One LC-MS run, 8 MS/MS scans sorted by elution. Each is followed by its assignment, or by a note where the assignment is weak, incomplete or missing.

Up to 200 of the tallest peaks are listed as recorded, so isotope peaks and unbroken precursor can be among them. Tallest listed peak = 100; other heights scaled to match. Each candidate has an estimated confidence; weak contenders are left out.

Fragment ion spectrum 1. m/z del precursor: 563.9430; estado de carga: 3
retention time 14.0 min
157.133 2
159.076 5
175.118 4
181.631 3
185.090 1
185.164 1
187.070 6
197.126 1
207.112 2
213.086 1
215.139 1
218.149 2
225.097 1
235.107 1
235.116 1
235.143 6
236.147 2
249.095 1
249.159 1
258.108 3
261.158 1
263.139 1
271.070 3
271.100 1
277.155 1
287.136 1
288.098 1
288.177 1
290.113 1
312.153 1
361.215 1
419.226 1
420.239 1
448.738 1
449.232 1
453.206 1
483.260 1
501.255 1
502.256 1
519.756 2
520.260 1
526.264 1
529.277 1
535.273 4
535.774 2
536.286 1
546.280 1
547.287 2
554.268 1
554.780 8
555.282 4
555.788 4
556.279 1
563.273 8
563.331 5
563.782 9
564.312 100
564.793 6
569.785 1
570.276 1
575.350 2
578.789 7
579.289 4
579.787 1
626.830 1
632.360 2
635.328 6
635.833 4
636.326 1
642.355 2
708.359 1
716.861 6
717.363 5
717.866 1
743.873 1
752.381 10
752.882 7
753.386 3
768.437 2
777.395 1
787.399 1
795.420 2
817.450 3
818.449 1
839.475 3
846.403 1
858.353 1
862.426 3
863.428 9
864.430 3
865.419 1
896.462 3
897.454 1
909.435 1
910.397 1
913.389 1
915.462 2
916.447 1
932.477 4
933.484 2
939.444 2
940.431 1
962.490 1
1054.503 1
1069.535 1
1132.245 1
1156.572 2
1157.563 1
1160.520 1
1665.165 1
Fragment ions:
175.118: y1 +R
361.215: y2 +K(cm)
575.350: y4 +TI
288.177: y4^2
817.450: y7 +GGQ
932.477: y8 +D
1069.535: y9 +H
535.273: y9^2
1156.572: y10 +S
578.789: y10^2
635.328: y11^2 +I
716.861: y12^2 +Y
752.381: y13^2 +A
187.070: b2 +GE
258.108: b3 +A
915.462: y8-17
526.264: y9-18^2
569.785: y10-18^2
570.276: y10-17^2
743.873: y13-17^2
159.076: a2
197.126: internal TI-18
207.112: internal AY-28
215.139: internal TI
225.097: internal SH
235.107: internal AY
249.159: internal YI-28
277.155: internal YI
287.136: internal GQT
453.206: internal ISHD
535.774: y9^2 isotope
579.289: y10^2 isotope
579.787: y10^2 2nd isotope
635.833: y11^2 isotope
717.363: y12^2 isotope
717.866: y12^2 2nd isotope
752.882: y13^2 isotope
753.386: y13^2 2nd isotope
818.449: y7 isotope
933.484: y8 isotope
ID: GEAYISHDGGQTIK(cm)R (0.75); alternatively something unlisted (0.25)

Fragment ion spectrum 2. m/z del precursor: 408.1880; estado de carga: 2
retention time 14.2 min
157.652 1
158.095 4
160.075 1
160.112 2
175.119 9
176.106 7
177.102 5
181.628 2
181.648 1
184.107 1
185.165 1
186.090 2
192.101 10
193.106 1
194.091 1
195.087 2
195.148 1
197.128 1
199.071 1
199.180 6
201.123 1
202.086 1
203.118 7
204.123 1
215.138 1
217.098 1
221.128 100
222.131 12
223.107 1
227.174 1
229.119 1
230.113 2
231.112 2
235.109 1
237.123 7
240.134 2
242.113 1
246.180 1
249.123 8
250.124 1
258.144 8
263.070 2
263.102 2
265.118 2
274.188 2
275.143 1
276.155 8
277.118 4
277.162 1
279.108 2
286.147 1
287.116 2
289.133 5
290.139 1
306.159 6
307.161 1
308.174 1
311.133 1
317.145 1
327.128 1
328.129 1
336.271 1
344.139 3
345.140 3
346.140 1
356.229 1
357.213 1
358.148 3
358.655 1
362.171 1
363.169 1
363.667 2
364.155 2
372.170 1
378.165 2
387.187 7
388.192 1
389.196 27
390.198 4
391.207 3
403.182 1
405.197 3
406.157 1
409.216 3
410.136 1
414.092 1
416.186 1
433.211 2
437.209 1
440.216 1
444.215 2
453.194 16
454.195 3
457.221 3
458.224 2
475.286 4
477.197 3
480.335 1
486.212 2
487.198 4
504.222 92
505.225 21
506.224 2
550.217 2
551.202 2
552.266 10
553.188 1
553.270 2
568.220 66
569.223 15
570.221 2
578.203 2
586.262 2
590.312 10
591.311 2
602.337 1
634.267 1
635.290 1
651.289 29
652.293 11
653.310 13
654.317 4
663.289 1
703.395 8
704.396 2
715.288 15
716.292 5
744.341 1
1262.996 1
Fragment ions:
287.116: y2 +HM
344.139: y3 +G
457.221: y4 +L
586.262: y5 +E
744.341: y7 +GT
230.113: b3 +AGT
363.667: y7-18^2
ID: AGTELGHM (0.70); alternatively something unlisted (0.30)

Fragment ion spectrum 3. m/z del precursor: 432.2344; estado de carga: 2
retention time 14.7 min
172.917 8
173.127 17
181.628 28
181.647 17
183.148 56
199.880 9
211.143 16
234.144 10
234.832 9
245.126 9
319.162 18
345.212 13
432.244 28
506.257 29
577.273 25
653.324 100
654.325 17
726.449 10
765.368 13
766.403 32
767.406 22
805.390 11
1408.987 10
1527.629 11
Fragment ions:
234.144: y2 +SK
506.257: y5 +GSQ
653.324: y6 +F
766.403: y7 +L
211.143: b2 +PL
183.148: a2
654.325: y6 isotope
767.406: y7 isotope
ID: PLFGSQSK (0.99)
Theoretical neutral mass: 862.4549 Da; Bonds covered: 4 of 7; Taxon: Saccharomyces cerevisiae; Stretches of unproven order: G4-Q6, S7-K8

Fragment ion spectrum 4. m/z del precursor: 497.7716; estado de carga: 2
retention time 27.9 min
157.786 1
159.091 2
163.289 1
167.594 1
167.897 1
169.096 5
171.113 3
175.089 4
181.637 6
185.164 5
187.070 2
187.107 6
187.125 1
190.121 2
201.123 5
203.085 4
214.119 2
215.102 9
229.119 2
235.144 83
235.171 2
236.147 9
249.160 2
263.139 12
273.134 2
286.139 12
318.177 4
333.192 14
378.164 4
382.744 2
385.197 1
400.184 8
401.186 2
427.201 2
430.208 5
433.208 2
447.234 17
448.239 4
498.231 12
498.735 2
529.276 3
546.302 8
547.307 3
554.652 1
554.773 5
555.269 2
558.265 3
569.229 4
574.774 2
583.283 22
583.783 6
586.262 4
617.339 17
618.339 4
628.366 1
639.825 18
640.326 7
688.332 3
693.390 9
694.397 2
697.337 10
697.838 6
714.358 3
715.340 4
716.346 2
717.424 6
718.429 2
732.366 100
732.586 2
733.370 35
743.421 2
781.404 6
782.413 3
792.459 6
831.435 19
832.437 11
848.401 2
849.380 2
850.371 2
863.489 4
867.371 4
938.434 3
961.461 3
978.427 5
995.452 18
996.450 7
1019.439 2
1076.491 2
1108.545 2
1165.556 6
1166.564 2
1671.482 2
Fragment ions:
693.390: y7
792.459: y8 +V
863.489: y9 +A
203.085: b2 +MA
430.208: b5 +VGA
201.123: y2-17
175.089: a2
694.397: y7 isotope
ID: MAVGAAYLAK (0.65); alternatively something unlisted (0.35)

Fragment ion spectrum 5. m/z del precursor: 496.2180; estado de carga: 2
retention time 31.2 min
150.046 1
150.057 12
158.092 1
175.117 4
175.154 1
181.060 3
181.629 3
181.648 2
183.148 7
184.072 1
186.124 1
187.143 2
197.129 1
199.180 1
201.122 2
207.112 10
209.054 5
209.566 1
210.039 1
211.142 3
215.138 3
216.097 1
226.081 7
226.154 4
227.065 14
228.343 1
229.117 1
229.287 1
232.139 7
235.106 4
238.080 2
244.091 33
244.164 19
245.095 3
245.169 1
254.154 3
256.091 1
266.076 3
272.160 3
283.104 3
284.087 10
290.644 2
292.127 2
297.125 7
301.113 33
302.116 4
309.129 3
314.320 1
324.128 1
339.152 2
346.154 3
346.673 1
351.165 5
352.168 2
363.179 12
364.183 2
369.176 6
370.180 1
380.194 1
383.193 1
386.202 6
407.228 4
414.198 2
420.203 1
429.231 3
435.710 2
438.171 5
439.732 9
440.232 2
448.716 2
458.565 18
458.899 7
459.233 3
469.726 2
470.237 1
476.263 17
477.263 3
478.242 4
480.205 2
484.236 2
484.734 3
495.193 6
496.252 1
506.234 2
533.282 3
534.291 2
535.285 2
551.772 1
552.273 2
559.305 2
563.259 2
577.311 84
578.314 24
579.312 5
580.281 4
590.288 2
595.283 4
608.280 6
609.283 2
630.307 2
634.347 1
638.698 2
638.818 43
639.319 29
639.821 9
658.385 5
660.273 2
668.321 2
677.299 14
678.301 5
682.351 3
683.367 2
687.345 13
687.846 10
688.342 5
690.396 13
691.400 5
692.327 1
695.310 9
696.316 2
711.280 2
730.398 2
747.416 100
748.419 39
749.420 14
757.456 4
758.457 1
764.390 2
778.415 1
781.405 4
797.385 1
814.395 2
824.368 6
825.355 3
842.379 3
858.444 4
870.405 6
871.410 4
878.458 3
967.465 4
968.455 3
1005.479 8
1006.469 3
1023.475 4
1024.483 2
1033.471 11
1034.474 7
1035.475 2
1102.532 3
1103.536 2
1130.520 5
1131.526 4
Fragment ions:
150.057: y1 +M
297.125: y2 +F
309.129: b3 +NGH
438.171: b4 +E
608.280: b6 +GI
695.310: b7 +S
842.379: b8 +F
677.299: b7-18
339.152: b7-18^2
824.368: b8-18
825.355: b8-17
580.281: a6
609.283: b6 isotope
678.301: b7-18 isotope
696.316: b7 isotope
ID: NGHEGISFM (0.70); alternatively something unlisted (0.30)

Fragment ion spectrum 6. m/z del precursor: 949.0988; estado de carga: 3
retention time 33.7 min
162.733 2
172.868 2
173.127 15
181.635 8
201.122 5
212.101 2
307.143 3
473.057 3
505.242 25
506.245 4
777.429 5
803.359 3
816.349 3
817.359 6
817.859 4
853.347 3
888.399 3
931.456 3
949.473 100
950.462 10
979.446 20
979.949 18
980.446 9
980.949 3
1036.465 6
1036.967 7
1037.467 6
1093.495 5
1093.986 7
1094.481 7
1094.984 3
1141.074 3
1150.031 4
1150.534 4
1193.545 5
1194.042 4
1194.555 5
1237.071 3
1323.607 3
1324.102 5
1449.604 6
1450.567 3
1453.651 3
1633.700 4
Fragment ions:
307.143: y2 +C(cam)K
505.242: y4 +PT
1449.604: y12
1633.700: y14 +AL
817.359: y14^2
979.446: y17^2 +PNI
1036.465: y18^2 +N
1093.495: y19^2 +N
1150.031: y20^2 +L
1193.545: y21^2 +S
1237.071: y22^2 +S
201.122: b2 +SL
888.399: b9
173.127: a2
212.101: internal NP
506.245: y4 isotope
817.859: y14^2 isotope
979.949: y17^2 isotope
980.446: y17^2 2nd isotope
980.949: y17^2 3rd isotope
1036.967: y18^2 isotope
1037.467: y18^2 2nd isotope
1150.534: y20^2 isotope
1194.042: y21^2 isotope
1194.555: y21^2 2nd isotope
ID: SLDGSSLNNPNIALNNNDKDEDPTC(cam)K (0.90)
Theoretical neutral mass: 2844.2832 Da; Bonds covered: 11 of 25; Taxon: Saccharomyces cerevisiae; Stretches of unproven order: S1-L2, D3-G4, P10-I12, A13-L14, N15-D22, P23-T24, C25-K26

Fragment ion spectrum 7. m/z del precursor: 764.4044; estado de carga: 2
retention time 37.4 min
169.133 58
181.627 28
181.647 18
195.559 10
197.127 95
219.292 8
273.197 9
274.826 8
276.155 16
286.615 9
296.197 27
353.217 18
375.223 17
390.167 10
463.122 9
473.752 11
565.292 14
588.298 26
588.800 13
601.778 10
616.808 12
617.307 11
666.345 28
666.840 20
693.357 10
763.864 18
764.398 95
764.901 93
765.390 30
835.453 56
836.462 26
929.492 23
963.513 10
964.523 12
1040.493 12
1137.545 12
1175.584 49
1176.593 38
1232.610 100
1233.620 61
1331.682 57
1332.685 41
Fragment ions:
276.155: y2 +EK
375.223: y3 +V
835.453: y7
963.513: y8 +Q
1175.584: y10 +PD
588.298: y10^2
1232.610: y11 +G
616.808: y11^2
1331.682: y12 +V
666.345: y12^2
197.127: b2 +PV
296.197: b3 +V
353.217: b4 +G
565.292: b6 +PD
693.357: b7 +Q
1040.493: b10 +PYS
473.752: y8-17^2
169.133: a2
764.398: precursor^2
588.800: y10^2 isotope
617.307: y11^2 isotope
764.901: precursor^2 isotope
836.462: y7 isotope
964.523: y8 isotope
1176.593: y10 isotope
1233.620: y11 isotope
1332.685: y12 isotope
ID: PVVGPDQPYSIVEK (0.99)
Theoretical neutral mass: 1526.7981 Da; Bonds covered: 8 of 13; Taxon: Saccharomyces cerevisiae; Stretches of unproven order: P1-V2, P5-D6, P8-S10, E13-K14

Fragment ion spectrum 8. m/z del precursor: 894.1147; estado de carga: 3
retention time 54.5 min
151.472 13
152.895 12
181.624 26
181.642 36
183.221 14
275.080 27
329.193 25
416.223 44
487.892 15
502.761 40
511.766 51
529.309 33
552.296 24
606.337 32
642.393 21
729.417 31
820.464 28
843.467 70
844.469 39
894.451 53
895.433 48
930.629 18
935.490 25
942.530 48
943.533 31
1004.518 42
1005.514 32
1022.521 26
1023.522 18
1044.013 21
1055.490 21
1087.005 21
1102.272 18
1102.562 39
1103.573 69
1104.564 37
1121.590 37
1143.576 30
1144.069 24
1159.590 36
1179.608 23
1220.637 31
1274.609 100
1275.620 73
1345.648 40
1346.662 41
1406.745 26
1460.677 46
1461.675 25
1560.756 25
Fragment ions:
329.193: y3 +GPR
416.223: y4 +S
529.309: y5 +I
642.393: y6 +L
729.417: y7 +S
843.467: y8 +N
942.530: y9 +V
1102.562: y10 +C(cam)
1159.590: y11 +G
1274.609: y12 +N(deam)
1345.648: y13 +A
1460.677: y14 +D
606.337: b6
820.464: b8 +TI
935.490: b9 +D
1022.521: b10 +S
511.766: b10^2
1121.590: b11 +V
1004.518: b10-18
502.761: b10-18^2
1103.573: b11-18
552.296: b11-18^2
1560.756: b16-18
844.469: y8 isotope
943.533: y9 isotope
1005.514: b10-18 isotope
1023.522: b10 isotope
1275.620: y12 isotope
1346.662: y13 isotope
1461.675: y14 isotope
ID: LGNHAITIDSVVDAN(deam)GC(cam)VNSLISGPR (0.99)
Theoretical neutral mass: 2679.3286 Da; Bonds covered: 17 of 25; Taxon: Saccharomyces cerevisiae; Stretches of unproven order: L1-I6, T7-I8, G24-R26

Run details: Organism: Saccharomyces cerevisiae. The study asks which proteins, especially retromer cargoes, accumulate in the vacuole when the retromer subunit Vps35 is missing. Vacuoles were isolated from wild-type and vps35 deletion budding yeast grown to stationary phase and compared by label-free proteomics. The sample: strain: BY4741; material: isolated vacuoles; genotype: vps35 deletion; time: stationary phase. Proteins were cut into peptides with trypsin. Mass spectrometer: Orbitrap Eclipse. Fragmentation method: HCD.